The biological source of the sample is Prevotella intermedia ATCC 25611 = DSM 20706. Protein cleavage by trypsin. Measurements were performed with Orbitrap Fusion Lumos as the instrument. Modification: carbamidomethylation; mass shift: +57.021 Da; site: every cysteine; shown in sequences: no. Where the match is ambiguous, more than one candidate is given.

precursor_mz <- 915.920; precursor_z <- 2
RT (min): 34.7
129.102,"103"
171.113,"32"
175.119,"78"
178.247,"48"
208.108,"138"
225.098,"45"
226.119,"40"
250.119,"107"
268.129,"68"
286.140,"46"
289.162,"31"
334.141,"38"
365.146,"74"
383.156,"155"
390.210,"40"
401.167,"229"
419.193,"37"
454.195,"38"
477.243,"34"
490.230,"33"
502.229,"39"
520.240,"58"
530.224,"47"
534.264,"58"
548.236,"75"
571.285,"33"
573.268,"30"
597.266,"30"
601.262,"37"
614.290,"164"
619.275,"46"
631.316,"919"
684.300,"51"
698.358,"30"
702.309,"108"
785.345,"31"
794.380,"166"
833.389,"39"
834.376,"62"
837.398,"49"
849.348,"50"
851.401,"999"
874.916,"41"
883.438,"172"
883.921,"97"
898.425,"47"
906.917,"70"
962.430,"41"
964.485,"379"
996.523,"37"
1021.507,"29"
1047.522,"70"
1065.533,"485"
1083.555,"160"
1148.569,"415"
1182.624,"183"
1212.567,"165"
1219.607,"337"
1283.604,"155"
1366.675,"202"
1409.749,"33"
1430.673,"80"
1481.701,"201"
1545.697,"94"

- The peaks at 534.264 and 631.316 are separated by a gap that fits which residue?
  The difference is 97.052, which corresponds to proline (P), residue mass 97.053.

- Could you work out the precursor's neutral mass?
  Neutral mass = 2 × (m/z − 1.00728) = 1829.825 Da.

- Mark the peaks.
  y8 851.401; y6 631.316; y10 1065.533; y11-CH4SO 1148.569; y9 964.485; y12-CH4SO 1219.607; b3 401.167; y13-CH4SO 1366.675; y14-CH4SO 1481.701; y7 794.380; y11 1212.567; y6-NH3 614.290; b3-H2O 383.156; y12 1283.604; b6-CH4SO 702.309; parent-CH4SO++ 883.921; y14 1545.697; y13 1430.673; y1 175.119; b4 548.236; y10-H2O 1047.522; parent-H2O++ 906.917; b2-H2O 268.129; y8-NH3 834.376; a4 520.240; y5 534.264; b7-H2O 849.348; y15++ 837.398; b4-H2O 530.224; b5 619.275; b2 286.140; b8-H2O 962.430; y3 390.210; y8-H2O 833.389; internal DFA 334.141; b5-H2O 601.262; internal M[+15.9949]TIG 419.193; y4 477.243; internal IG 171.113; y2 289.162

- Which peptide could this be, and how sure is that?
  [+42.0106]-DKDFAM[+15.9949]TIGYPGSTNR
Posterior probability: 0.85
Alternatives: DK[+42.0106]DFAM[+15.9949]TIGYPGSTNR (prob. 0.05)

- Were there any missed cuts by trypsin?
  1, located after K2.

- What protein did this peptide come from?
  Dipeptidyl-peptidase (CTM59_08010, A0A2M8TJI1), residues 260 to 275 (not unique: other genes encoding it, 13).